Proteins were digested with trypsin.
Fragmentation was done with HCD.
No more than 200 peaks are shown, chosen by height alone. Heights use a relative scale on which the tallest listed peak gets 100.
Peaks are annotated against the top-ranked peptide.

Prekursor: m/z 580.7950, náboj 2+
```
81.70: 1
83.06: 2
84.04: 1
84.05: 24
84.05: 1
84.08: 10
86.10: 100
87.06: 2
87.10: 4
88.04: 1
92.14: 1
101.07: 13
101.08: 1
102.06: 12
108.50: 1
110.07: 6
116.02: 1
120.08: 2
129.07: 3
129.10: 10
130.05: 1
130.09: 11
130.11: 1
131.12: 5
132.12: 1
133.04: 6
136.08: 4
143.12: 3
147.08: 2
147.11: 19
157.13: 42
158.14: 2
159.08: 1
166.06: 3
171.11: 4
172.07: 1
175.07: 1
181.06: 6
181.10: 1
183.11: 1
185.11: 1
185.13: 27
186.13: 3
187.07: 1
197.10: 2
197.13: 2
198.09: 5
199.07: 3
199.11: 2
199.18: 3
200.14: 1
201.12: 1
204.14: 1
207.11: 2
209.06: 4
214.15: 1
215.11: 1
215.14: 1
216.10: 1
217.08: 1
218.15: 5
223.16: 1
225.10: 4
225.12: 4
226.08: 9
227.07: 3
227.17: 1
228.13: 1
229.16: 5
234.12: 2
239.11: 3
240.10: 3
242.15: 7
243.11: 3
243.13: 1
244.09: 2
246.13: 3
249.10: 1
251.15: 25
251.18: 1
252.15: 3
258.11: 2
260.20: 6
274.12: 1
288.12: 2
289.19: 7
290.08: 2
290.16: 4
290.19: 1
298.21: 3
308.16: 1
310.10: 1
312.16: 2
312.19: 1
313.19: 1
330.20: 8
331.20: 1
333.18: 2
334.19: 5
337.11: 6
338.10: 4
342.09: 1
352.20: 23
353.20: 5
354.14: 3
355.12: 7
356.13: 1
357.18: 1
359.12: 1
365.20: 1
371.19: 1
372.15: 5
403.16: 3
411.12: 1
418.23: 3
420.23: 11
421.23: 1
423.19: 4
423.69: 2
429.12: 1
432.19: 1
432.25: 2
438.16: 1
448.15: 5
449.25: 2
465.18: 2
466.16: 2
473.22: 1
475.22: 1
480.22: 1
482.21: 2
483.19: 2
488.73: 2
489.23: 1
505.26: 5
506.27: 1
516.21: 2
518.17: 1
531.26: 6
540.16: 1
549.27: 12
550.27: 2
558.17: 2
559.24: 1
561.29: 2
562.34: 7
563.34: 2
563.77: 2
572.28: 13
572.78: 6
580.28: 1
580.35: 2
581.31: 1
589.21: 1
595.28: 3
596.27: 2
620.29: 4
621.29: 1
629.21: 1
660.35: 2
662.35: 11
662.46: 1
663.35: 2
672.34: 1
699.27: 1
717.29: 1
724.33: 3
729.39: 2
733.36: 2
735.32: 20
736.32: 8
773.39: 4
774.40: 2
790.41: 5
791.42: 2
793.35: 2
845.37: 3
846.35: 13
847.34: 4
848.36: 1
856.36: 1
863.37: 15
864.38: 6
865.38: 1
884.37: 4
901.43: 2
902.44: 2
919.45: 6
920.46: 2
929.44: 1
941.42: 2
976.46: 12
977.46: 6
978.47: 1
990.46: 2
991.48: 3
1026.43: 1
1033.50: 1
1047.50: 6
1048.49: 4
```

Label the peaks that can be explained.
147.11  y1 +K
218.15  y2 +A
289.19  y3 +A
418.23  y4 +E
505.26  y5 +S
620.29  y6 +D
735.32  y7 +D
863.37  y8 +Q
432.19  y8(2+)
976.46  y9 +L
488.73  y9(2+)
185.13  b2 +AL
298.21  b3 +L
129.10  y1-18
130.09  y1-17
200.14  y2-18
201.12  y2-17
845.37  y8-18
846.35  y8-17
423.19  y8-18(2+)
480.22  y9-17(2+)
157.13  a2
572.28  p-17(2+)
199.07  SE-18 internal
199.18  LL-28 internal
214.15  LQ-28 internal
216.10  QD-28 internal
217.08  SE internal
227.17  LL internal
242.15  LQ internal
244.09  QD internal
288.12  SEA internal
357.18  LQD internal
359.12  QDD internal
84.05  imm. E-18
84.08  imm. K-17
86.10  imm. L/I
88.04  imm. D
101.07  imm. Q
102.06  imm. E
87.10  imm. L/I iso1
130.11  y1-18 iso1
158.14  a2 iso1
186.13  b2 iso1
290.19  y3 iso1
423.69  y8-18(2+) iso1
489.23  y9(2+) iso1
506.27  y5 iso1
572.78  p-17(2+) iso1
621.29  y6 iso1
736.32  y7 iso1
847.34  y8-17 iso1
864.38  y8 iso1
865.38  y8 iso2
977.46  y9 iso1
978.47  y9 iso2

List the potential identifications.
{"ALLQDDSEAAK": "99%"}